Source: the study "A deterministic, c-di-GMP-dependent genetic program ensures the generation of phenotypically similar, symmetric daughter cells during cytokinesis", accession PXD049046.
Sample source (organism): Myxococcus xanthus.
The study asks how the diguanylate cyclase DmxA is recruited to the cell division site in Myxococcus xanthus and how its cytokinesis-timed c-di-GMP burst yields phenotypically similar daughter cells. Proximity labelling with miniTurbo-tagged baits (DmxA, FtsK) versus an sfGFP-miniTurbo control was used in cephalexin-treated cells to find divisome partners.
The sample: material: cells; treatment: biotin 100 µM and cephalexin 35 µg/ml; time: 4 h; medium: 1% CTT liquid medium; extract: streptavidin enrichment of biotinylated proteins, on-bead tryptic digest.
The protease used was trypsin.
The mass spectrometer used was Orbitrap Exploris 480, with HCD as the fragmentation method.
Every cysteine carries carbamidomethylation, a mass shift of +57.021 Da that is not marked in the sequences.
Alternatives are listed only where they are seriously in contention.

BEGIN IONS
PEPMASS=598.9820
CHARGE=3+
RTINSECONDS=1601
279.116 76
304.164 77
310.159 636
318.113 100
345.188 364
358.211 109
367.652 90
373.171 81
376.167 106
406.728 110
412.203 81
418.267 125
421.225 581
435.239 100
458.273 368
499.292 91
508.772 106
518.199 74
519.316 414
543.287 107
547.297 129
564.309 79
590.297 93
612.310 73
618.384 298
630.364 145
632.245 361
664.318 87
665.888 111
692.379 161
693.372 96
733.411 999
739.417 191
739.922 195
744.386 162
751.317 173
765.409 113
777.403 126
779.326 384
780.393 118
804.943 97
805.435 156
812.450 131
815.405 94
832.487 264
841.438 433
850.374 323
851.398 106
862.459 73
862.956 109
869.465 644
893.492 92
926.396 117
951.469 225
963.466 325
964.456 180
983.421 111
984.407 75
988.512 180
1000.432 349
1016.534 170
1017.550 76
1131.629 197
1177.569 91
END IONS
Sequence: ADMFAKGELVDVTGITK (confidence 0.99)
PTMs: none
Cleavages seen: 12 of 16
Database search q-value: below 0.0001
Taxon: Myxococcus xanthus
Measured neutral mass: 1793.924 Da
Residues the ladder does not order: G7-E8, G14-K17
Matched peaks:
ion	m/z
y7	733.411
y5	519.316
b9	963.466
b8	850.374
y6	618.384
y8	832.487
y11	1131.629
y14 2+ isotope	739.922
y14 2+	739.417
y12 2+	630.364
y4	418.267
y13 2+	665.888
y16 2+ isotope	862.956
b3	318.113
y15 2+	804.943
b11	1177.569
b6	664.318
DVTG internal	373.171
b5-H2O	518.199
y16 2+	862.459